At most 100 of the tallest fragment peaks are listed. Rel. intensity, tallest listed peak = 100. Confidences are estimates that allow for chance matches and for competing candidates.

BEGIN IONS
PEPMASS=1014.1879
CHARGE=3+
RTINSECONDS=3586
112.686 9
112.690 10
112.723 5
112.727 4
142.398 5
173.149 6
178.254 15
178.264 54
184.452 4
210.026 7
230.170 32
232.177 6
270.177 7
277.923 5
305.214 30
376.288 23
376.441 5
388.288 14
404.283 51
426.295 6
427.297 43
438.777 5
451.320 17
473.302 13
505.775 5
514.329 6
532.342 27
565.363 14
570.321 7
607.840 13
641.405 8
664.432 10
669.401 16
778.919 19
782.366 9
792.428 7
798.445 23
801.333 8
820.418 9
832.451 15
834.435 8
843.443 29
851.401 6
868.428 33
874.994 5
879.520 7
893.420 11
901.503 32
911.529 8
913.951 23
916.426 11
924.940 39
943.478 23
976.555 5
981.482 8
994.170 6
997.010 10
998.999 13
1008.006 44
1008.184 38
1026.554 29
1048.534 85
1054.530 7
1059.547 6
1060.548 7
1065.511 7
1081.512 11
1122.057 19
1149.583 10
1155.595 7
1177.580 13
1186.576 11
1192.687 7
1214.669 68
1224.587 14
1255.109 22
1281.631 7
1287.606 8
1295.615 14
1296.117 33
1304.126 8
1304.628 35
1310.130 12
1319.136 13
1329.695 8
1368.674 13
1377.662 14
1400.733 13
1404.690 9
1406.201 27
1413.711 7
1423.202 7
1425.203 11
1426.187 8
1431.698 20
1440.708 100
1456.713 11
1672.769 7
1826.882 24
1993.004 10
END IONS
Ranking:
- (tmtpro)-VQHELDEAEERADIAESQVNK(tmtpro) with a sodium ion in place of a proton (+21.982 Da); the site is not settled (highly likely)
Peaks accounted for:
  451.32 y1
  565.36 y2
  664.43 y3
  879.52 y5
  1214.67 y8
  607.84 y8 2+
  1329.70 y9
  1400.73 y10
  778.92 y11 2+
  843.44 y12 2+
  943.48 y14 2+
  1008.01 y15 2+
  1065.51 y16 2+
  1122.06 y17 2+
  1186.58 y18 2+
  1255.11 y19 2+
  1319.14 y20 2+
  404.28 b1
  532.34 b2
  669.40 b3
  798.45 b4
  911.53 b5
  1026.55 b6
  1155.60 b7
  1826.88 b13
  913.95 b13 2+
  1081.51 b16 2+
  1295.62 b20 2+
  834.44 y12-H2O 2+
  999.00 y15-H2O 2+
  1177.58 y18-H2O 2+
  1310.13 y20-H2O 2+
  514.33 b2-H2O
  1993.00 b15-H2O
  997.01 b15-H2O 2+
  376.29 a1
  641.41 a3
  1008.18 parent-H2O 3+
  305.21 cleaved tag
  1296.12 b20 2+ 13C

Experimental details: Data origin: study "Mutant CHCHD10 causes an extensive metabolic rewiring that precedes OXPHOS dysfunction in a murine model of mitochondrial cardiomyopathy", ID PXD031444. The origin of the sample is Mus musculus. The sample: material: heart. Peptides were generated by digestion with trypsin. Fragment spectra were generated by HCD and measured on Orbitrap Fusion Lumos.